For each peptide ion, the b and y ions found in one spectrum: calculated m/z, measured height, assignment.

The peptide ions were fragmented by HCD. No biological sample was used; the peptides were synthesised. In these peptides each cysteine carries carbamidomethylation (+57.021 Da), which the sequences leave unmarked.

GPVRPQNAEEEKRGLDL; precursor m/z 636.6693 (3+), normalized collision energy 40
1273.638:8 y11
1207.570:9 b11
1159.595:13 y10
1088.558:39 y9
1078.528:12 b10
959.516:71 y8
949.485:31 b9
925.990:5 y16++
888.953:17 b16++
877.463:23 y15++
830.473:50 y7
827.929:17 y14++
820.442:33 b8
749.878:7 y13++
749.405:98 b7
746.387:12 b13++
701.430:63 y6
635.362:79 b6
580.301:12 y10++
573.336:28 y5
507.304:9 b5
480.261:4 y8++
475.246:9 b9++
415.740:8 y7++
410.725:40 b8++
410.251:97 b4
375.206:56 b7++
351.219:7 y6++
318.185:33 b6++
254.150:22 b3
247.129:27 y2
205.629:7 b4++
155.081:100 b2
132.102:43 y1

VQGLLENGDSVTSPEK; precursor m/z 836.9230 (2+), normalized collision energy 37
1445.712:10 y14
1388.690:2 y13
1275.606:17 y12
1162.522:19 y11
1033.480:24 y10
919.437:18 y9
862.415:6 y8
747.388:25 y7
660.356:8 y6
561.288:40 y5
460.240:43 y4
373.208:89 y3
285.156:100 b3
276.155:11 y2
228.134:62 b2
147.113:14 y1

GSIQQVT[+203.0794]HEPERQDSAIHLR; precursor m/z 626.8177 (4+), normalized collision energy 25
794.403:89 y13++
749.709:60 y17+++
725.873:44 y12++
707.022:39 y16+++
696.415:15 y6
661.352:100 y11++
613.330:13 b6
529.938:10 y13+++
514.262:16 b5
425.262:30 y3
386.203:30 b4
348.711:13 y6++
258.145:12 b3
213.135:8 y3++
175.119:9 y1
145.061:7 b2

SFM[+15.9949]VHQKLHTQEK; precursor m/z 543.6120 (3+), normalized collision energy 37
1148.617:10 y9
1011.558:21 y8
883.500:33 y7
755.405:29 y6
697.864:38 y11++
642.321:64 y5
624.346:48 y10++
618.270:2 b5
574.812:100 y9++
505.262:69 y4
442.253:5 y7++
404.214:14 y3
382.143:26 b3
378.206:10 y6++
321.664:14 y5++
276.155:21 y2
235.108:45 b2
147.113:48 y1

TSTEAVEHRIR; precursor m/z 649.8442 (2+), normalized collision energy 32
1124.569:29 b10
1110.601:10 y9
1011.485:48 b9
880.511:13 y7
809.474:16 y6
710.406:20 y5
599.320:21 y10++
589.283:12 b6
581.363:72 y4
555.804:48 y9++
505.281:9 y8++
490.214:15 b5
444.304:10 y3
440.759:100 y7++
419.177:13 b4
405.241:12 y6++
290.135:7 b3
288.203:22 y2
189.087:17 b2
175.119:85 y1

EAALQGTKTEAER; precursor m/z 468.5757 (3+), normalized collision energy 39
1019.512:7 y9
891.453:29 y8
834.432:11 y7
733.384:23 y6
605.289:100 y5
602.320:3 y11++
566.801:5 y10++
510.259:6 y9++
504.241:36 y4
446.230:14 y8++
417.719:4 y7++
375.199:34 y3
367.196:15 y6++
304.162:6 y2
272.124:2 b3
201.087:11 b2
175.119:36 y1

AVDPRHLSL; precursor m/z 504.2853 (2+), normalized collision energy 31
837.458:15 y7
789.437:9 b7
722.431:100 y6
676.353:26 b6
539.294:4 b5
438.738:10 b8++
419.233:7 y7++
395.222:11 b7++
361.719:29 y6++
338.680:14 b6++
286.140:14 b3
219.134:27 y2
171.113:26 b2
132.102:16 y1